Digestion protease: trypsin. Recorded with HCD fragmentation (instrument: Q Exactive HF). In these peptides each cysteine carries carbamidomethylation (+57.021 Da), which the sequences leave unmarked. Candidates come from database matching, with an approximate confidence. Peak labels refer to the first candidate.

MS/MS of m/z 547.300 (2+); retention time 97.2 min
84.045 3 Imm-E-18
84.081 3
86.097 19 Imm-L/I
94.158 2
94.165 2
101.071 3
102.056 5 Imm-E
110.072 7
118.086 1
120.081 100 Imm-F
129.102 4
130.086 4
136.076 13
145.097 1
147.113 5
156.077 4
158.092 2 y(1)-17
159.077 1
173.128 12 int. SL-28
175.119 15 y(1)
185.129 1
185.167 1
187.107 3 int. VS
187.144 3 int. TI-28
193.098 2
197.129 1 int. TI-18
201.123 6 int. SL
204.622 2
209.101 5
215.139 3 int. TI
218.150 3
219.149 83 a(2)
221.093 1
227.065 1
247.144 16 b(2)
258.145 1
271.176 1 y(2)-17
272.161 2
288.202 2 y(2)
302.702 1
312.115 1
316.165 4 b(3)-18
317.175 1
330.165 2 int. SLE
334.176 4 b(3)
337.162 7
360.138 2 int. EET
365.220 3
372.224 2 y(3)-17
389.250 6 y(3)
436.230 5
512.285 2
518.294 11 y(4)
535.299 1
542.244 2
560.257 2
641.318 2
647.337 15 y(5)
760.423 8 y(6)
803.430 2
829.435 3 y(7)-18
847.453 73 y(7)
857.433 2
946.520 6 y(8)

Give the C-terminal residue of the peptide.
R, that is, arginine.

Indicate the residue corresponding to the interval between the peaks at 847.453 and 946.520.
Subtraction gives 99.067, which matches the residue mass of valine (V) (99.068).

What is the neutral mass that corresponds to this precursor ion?
The calculation (m/z − 1.00728) × 2 returns 1092.585 Da.

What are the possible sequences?
FVSLEETIR
Assignment confidence: very high, 99%
Other candidates: none in contention

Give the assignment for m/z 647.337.
Ion y(5) is the peak at m/z 647.337: the last 5 residues (EETIR), charge 1+.

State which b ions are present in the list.
b2 and b3.

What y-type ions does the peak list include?
y1, y2, y3, y4, y5, y6, y7 and y8.